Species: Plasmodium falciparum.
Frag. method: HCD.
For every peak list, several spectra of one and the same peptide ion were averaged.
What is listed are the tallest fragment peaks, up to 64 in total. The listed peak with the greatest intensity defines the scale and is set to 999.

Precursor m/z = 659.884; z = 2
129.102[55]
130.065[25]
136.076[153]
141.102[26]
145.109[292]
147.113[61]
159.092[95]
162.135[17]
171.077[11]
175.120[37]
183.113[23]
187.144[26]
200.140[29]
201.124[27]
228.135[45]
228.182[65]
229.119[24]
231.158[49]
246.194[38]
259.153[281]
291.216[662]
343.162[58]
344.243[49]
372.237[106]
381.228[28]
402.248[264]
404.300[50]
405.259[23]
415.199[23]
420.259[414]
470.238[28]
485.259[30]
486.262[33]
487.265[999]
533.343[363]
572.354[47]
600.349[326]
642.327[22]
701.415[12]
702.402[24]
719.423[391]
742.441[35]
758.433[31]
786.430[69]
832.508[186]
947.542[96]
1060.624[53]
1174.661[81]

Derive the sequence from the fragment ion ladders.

In neutral form, the 2+ precursor at m/z 659.884 has a mass of 1317.753 Da.

y ladder as read from the C-terminus, with water plus a proton (19.018) as the base:
y1 291.216: +272.198 = K(+144.10)
y2 420.259: +129.043 = E
y3 533.343: +113.084 = L/I
y4 719.423: +186.080 = W
y5 832.508: +113.085 = L/I
y6 947.542: +115.034 = D
y7 1060.624: +113.082 = L/I
End of the y ladder to MH+: 258.14 = N with the terminal +144.10

Start at 1.007 (a proton) and follow the b series from the N-terminus:
b1 259.153: +258.146 = N with the terminal +144.10
b2 372.237: +113.084 = L/I
b3 487.265: +115.028 = D
b4 600.349: +113.084 = L/I
b5 786.430: +186.081 = W
Delta mass, final b ion to full peptide (MH+ minus water): 514.32 = unidentified residues

The matched sequence, [iTRAQ4plex]-NIDIWIEK[iTRAQ4plex], has a theoretical mass of 1317.754 Da. Caveat: nothing in these steps tells L from I.

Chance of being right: 99%
Labelled peaks: 487.265 -> b3 | 291.216 -> y1 | 420.259 -> y2 | 719.423 -> y4 | 533.343 -> y3 | 600.349 -> b4 | 145.109 -> tag ion | 259.153 -> b1 | 402.248 -> y2-H2O | 832.508 -> y5 | 372.237 -> b2 | 947.542 -> y6 | 159.092 -> Imm-W | 786.430 -> b5 | 1060.624 -> y7 | 231.158 -> a1 | 344.243 -> a2 | 572.354 -> a4 | 758.433 -> a5 | 470.238 -> b3-NH3 | 201.124 -> ID-CO internal | 229.119 -> ID internal | 702.402 -> y4-NH3 | 415.199 -> DIW internal | 701.415 -> y4-H2O